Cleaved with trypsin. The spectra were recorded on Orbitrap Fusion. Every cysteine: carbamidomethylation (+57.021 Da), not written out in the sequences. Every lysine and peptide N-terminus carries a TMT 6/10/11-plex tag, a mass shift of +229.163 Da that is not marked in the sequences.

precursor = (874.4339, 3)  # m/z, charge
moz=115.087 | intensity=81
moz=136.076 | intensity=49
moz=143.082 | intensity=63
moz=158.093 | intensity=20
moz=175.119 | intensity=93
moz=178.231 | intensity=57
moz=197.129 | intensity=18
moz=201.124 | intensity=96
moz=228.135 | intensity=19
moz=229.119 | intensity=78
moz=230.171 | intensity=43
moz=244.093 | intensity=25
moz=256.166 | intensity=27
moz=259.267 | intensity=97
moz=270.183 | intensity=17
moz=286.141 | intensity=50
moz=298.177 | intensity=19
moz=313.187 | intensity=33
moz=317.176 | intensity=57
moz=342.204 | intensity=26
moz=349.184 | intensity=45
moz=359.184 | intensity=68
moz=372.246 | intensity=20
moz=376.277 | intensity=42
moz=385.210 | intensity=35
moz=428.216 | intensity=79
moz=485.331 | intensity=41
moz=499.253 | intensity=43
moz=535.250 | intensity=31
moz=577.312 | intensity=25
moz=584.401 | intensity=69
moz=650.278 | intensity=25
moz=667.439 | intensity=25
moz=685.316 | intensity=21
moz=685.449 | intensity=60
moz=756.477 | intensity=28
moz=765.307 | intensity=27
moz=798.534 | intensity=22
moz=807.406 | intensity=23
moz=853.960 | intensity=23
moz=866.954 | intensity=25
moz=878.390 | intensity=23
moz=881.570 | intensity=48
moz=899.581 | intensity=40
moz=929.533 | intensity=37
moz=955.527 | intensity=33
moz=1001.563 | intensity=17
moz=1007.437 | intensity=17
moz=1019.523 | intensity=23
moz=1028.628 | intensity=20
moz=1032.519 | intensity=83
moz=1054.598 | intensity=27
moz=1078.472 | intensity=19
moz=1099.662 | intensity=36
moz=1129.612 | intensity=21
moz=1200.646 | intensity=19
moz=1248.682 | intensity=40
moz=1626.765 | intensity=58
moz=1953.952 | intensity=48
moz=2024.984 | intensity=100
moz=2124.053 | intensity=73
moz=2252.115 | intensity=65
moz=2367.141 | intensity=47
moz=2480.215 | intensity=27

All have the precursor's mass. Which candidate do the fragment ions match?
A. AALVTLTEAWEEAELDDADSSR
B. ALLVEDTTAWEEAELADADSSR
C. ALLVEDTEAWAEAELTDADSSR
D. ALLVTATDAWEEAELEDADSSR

Select A (AALVTLTEAWEEAELDDADSSR). Matched b and y ion counts: 16 for A, 4 for B, 4 for C and 6 for D.

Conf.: 99%
Assignments: 175.119 (y1), 349.184 (y3), 535.250 (y5), 650.278 (y6), 765.307 (y7), 878.390 (y8), 1007.437 (y9), 1078.472 (y10), 372.246 (b2), 485.331 (b3), 584.401 (b4), 685.449 (b5), 798.534 (b6), 899.581 (b7), 1028.628 (b8), 1099.662 (b9), 158.093 (y1-17), 667.439 (b5-18), 881.570 (b7-18), 230.171 (intact tag)